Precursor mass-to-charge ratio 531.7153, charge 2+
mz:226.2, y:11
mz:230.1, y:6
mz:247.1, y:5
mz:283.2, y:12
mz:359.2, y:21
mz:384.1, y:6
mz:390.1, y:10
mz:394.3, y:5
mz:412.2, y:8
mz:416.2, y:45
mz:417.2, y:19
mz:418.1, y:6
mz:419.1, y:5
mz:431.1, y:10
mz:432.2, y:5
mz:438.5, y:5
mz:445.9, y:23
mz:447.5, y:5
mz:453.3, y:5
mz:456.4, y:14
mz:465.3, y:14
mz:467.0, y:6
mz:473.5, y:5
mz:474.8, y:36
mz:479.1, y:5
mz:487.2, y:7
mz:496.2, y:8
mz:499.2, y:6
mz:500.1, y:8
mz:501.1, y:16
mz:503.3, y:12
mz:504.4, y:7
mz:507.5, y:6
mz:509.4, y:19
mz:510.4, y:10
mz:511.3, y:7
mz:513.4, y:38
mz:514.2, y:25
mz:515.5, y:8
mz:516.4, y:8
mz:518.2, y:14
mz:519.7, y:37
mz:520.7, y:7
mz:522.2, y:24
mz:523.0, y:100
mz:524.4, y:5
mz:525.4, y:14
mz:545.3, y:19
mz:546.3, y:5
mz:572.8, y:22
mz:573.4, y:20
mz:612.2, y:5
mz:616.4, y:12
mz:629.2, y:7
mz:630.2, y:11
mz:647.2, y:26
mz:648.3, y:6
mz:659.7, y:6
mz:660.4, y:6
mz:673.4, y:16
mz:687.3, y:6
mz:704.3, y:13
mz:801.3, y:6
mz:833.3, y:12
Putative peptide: GGDC[Carbamidomethyl]QEGPKD [confident]
Modifications: carbamidomethylation on C4; Chemical formula: C40H63N13O19S; Calculated mass: 1061.4084 Da; Precursor error: +7.2 ppm; Intensity explained: 45%; Bonds covered: 8 of 9; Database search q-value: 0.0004; Precursor neutral mass: 1061.416 Da; Specificity: one end was not made by the enzyme
Peaks accounted for:
precursor-18^2	523.0
y4	416.2
y8^2	474.8
b6	647.2
y3	359.2
y5	545.3
y6	673.4
b5-17	501.1
b5	518.2
b7	704.3
y7	833.3
y9^2	503.3
b6-17	630.2
b4	390.1
b5-18	500.1
b6-18	629.2
b6+i	648.3
b8	801.3
b7-17	687.3
b3	230.1
y5+i	546.3

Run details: Sample conditions: run type: standard; material: synthetic tryptic peptide pool. MS instrument: Orbitrap Fusion ETD | fragmentation: CID. Fragment m/z values are accurate only to about 0.5. The peptides are synthetic standards.